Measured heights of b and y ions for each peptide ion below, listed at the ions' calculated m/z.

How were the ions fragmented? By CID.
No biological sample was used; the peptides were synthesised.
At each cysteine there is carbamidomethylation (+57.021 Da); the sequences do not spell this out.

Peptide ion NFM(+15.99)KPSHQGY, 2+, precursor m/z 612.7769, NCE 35
(182.081,5) (y1)
(239.103,4) (y2)
(262.119,23) (b2)
(317.655,3) (b5^2+)
(344.656,11) (y6^2+)
(367.161,15) (y3)
(408.704,2) (y7^2+)
(409.154,36) (b3)
(429.700,5) (b7^2+)
(482.221,28) (y8^2+)
(493.729,73) (b8^2+)
(504.220,15) (y4)
(522.240,34) (b9^2+)
(537.249,12) (b4)
(555.755,41) (y9^2+)
(591.252,13) (y5)
(688.305,100) (y6)
(721.334,4) (b6)
(816.400,39) (y7)
(858.393,49) (b7)
(963.435,37) (y8)
(986.451,3) (b8)

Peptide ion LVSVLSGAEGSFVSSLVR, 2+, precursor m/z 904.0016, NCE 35
(274.187,3) (y2)
(300.192,5) (b3)
(387.271,9) (y3)
(399.260,3) (b4)
(474.303,29) (y4)
(476.267,1) (y9^2+)
(512.344,8) (b5)
(540.788,1) (y10^2+)
(561.336,78) (y5)
(599.376,8) (b6)
(648.333,1) (y13^2+)
(656.398,5) (b7)
(660.404,38) (y6)
(704.875,6) (y14^2+)
(727.435,14) (b8)
(754.409,9) (y15^2+)
(797.925,22) (y16^2+)
(807.472,36) (y7)
(847.460,7) (y17^2+)
(856.477,32) (b9)
(894.504,80) (y8)
(913.499,4) (b10)
(951.526,100) (y9)
(1000.531,10) (b11)
(1080.568,70) (y10)
(1147.599,10) (b12)
(1151.605,23) (y11)
(1208.627,63) (y12)
(1246.668,33) (b13)
(1295.659,80) (y13)
(1333.700,15) (b14)
(1408.743,24) (y14)
(1420.732,5) (b15)
(1507.812,2) (y15)
(1533.816,2) (b16)
(1594.844,2) (y16)
(1632.884,8) (b17)

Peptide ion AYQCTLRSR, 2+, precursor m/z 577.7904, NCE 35
(175.119,21) (y1)
(235.108,34) (b2)
(262.151,62) (y2)
(316.696,6) (y5^2+)
(363.166,23) (b3)
(396.711,28) (y6^2+)
(418.252,15) (y3)
(447.219,2) (b7^2+)
(460.740,100) (y7^2+)
(490.735,4) (b8^2+)
(523.197,28) (b4)
(531.336,19) (y4)
(542.272,62) (y8^2+)
(624.245,9) (b5)
(632.384,21) (y5)
(737.329,6) (b6)
(792.414,34) (y6)
(893.430,64) (b7)
(920.473,6) (y7)
(980.462,60) (b8)

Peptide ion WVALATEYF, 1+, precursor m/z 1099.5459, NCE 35
(329.150,2) (y2)
(357.192,4) (b3)
(458.192,2) (y3)
(470.276,4) (b4)
(541.313,16) (b5)
(559.240,2) (y4)
(630.277,6) (y5)
(642.361,8) (b6)
(743.361,20) (y6)
(771.404,67) (b7)
(814.398,13) (y7)
(934.467,100) (b8)

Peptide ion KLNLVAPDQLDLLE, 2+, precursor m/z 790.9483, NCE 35
(261.145,8) (y2)
(374.229,2) (y3)
(469.313,5) (b4)
(489.255,1) (y4)
(568.382,100) (b5)
(602.340,2) (y5)
(604.338,4) (b11^2+)
(639.419,85) (b6)
(660.880,32) (b12^2+)
(717.422,64) (b13^2+)
(730.398,3) (y6)
(736.472,2) (b7)
(851.499,5) (b8)
(942.478,76) (y8)
(979.557,6) (b9)
(1013.515,95) (y9)
(1092.641,10) (b10)
(1112.583,6) (y10)
(1207.668,7) (b11)
(1225.667,2) (y11)
(1320.752,27) (b12)
(1339.710,2) (y12)
(1433.836,2) (b13)